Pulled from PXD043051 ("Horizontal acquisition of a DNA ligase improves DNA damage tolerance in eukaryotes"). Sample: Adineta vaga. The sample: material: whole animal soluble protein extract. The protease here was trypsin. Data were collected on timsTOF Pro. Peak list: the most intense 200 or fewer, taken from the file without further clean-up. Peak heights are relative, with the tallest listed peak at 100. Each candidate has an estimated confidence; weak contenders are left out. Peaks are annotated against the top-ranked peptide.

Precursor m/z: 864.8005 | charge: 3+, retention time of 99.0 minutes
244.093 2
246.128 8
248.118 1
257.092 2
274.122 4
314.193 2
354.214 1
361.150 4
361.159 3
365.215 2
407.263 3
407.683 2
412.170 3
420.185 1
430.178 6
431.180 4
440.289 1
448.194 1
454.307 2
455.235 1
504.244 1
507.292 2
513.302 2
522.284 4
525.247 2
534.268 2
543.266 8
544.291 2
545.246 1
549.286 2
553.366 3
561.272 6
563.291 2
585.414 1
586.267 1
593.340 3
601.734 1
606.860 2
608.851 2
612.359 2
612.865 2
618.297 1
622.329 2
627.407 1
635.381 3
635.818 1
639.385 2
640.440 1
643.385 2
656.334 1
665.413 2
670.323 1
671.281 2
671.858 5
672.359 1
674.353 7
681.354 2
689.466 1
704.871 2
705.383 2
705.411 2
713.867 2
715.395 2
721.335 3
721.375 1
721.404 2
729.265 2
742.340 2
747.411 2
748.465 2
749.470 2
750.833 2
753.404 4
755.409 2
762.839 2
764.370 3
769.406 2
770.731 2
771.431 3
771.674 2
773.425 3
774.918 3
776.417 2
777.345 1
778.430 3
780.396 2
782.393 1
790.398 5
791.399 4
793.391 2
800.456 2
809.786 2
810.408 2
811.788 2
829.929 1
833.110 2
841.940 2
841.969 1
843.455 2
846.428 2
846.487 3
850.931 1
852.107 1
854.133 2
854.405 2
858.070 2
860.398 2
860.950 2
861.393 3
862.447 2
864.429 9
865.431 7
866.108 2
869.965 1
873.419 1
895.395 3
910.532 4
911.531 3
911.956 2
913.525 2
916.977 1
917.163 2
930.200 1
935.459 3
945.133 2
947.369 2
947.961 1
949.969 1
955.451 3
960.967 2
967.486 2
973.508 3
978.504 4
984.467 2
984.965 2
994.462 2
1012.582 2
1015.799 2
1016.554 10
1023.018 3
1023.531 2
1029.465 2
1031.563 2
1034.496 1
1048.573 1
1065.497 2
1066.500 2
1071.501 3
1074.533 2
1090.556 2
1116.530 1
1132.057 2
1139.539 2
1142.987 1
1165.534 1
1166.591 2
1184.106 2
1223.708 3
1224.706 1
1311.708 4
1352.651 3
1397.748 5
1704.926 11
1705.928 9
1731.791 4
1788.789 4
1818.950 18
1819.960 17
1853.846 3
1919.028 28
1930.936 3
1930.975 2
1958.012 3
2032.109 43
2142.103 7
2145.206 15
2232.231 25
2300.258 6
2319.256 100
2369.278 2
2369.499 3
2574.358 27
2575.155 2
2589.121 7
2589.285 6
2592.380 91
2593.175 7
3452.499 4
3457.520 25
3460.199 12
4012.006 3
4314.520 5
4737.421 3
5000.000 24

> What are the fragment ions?
407.263 -> y3 +FLK | 522.284 -> y4 +D | 635.381 -> y5 +I | 748.465 -> y6 +L | 1012.582 -> y8 +TY | 774.918 -> y13^2 | 1704.926 -> y14 +R | 1919.028 -> y16 +VD | 2032.109 -> y17 +L | 1016.554 -> y17^2 | 2145.206 -> y18 +L | 2232.231 -> y19 +S | 2319.256 -> y20 +S | 274.122 -> b2 +C(+57.02)I | 361.150 -> b3 +S | 448.194 -> b4 +S | 561.272 -> b5 +L | 674.353 -> b6 +L | 773.425 -> b7 +V | 1958.012 -> b17 | 430.178 -> b4-18 | 543.266 -> b5-18 | 656.334 -> b6-18 | 755.409 -> b7-18 | 1352.651 -> b12-18 | 782.393 -> b14-17^2 | 246.128 -> a2 | 2592.380 -> p | 1705.928 -> y14+i

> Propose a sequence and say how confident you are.
C(+57.02)ISSLLVDRPNDPITYLIDFLK, probability 99%

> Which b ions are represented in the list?
b2, b3, b4, b5, b6, b7 and b17.

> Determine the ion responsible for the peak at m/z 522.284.
That peak, m/z 522.284, is y4: the last 4 residues (DFLK), charge 1+.